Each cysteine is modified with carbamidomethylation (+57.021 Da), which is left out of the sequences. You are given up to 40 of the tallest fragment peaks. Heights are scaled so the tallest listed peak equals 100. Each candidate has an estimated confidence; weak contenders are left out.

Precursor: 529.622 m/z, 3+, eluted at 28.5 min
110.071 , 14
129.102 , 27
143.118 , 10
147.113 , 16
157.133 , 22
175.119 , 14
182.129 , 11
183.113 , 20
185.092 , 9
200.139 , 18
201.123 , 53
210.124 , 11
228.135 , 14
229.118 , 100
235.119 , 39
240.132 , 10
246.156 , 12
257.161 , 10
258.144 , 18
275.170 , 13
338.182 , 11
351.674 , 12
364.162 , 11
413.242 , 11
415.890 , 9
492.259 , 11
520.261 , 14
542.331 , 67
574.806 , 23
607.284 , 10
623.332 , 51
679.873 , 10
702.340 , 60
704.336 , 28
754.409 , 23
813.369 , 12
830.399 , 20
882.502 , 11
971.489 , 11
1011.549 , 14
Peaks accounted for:
m/z 147.113: y1 +K
m/z 275.170: y2 +Q
m/z 542.331: y5 +PAV
m/z 754.409: y7 +PD
m/z 882.502: y8 +K
m/z 1011.549: y9 +E
m/z 574.806: y10^2+ +H
m/z 623.332: y11^2+ +P
m/z 415.890: y11^3+
m/z 679.873: y12^2+ +I
m/z 229.118: b2 +VE
m/z 129.102: y1-H2O
m/z 257.161: y2-H2O
m/z 258.144: y2-NH3
m/z 201.123: a2
m/z 200.139: VQ-CO internal
m/z 228.135: VQ internal
m/z 235.119: PH internal
m/z 364.162: PHE internal
m/z 492.259: PHEK internal
m/z 704.336: PHEKPD internal
m/z 110.071: H immonium
Proposed peptide: VEIPHEKPDPAVQK - 0.99
PTMs: none; Formula: C71H115N19O22; Matched intensity: 67%; Cleavages seen: 9 of 13; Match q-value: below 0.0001; Source protein: Alpha-ketoglutarate decarboxylase (kgd, A0A9R0P5B5); Residues: 489-502; Precursor neutral mass: 1585.844 Da

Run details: The analysed material came from Amycolatopsis mediterranei S699. Cells lysed in SDS/DTT buffer with heat-freeze cycles and bead beating, acetone/TCA precipitation, trypsin digestion (in-solution or in-gel), nanoLC C18 reversed-phase with data-dependent MS/MS on an Orbitrap. Conditions of this sample: material: cells. Enzymatic digestion was performed using trypsin. What were the spectra measured on? Q Exactive.